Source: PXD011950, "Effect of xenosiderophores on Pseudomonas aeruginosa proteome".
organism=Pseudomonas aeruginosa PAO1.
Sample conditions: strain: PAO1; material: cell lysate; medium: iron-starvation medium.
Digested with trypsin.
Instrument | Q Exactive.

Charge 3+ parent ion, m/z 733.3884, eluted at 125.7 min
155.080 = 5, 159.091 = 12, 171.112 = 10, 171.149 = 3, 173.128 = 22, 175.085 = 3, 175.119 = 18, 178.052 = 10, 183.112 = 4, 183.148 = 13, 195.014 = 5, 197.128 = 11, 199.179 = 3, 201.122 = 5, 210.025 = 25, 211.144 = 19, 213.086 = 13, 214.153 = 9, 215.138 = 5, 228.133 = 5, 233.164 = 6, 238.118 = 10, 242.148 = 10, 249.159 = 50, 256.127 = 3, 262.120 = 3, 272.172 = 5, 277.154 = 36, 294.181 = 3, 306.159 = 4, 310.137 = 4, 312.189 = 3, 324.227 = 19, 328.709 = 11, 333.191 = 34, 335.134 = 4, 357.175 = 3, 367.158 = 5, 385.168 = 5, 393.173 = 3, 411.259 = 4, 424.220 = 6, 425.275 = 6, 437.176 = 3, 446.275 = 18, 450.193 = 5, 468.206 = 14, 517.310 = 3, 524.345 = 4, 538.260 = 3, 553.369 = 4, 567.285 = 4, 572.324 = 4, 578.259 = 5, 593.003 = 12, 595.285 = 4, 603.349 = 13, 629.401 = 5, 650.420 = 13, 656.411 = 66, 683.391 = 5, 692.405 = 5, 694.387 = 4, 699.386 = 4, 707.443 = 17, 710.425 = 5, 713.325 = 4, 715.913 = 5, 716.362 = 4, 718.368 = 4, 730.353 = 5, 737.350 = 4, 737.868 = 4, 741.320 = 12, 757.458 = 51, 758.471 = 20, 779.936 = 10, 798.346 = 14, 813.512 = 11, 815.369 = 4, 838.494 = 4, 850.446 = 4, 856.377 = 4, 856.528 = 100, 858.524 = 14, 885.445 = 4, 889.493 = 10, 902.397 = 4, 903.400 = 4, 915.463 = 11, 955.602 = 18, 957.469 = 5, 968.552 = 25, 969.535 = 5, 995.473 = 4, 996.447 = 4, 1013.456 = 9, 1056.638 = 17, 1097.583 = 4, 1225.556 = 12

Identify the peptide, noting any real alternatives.
YLFNGYGPTETVVTPLLWK, high

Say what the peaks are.
155.080 internal-GP
159.091 imm. W
173.128 internal-TV-CO
183.112 internal-TV-H2O
183.148 internal-PL-CO
201.122 internal-TV
211.144 internal-PL
238.118 internal-GPT-H2O
249.159 a2
256.127 internal-GPT
262.120 internal-FN
277.154 b2
294.181 internal-TPL-H2O
312.189 internal-TPL
324.227 internal-PLL
328.709 y5²⁺
333.191 y2
335.134 internal-NGY
385.168 internal-GPTE
411.259 internal-VTPL
424.220 b3
425.275 internal-TPLL
446.275 y3
538.260 b4
578.259 b5-NH3
595.285 b5
656.411 y5
683.391 y12-H2O²⁺
741.320 b6-NH3
757.458 y6
798.346 b7-NH3
815.369 b7
856.528 y7
955.602 y8
996.447 b9-NH3
1056.638 y9
1225.556 b11-H2O

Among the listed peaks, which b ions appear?
b2, b3, b4, b5 and b7.

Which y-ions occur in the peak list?
y2, y3, y5, y6, y7, y8 and y9.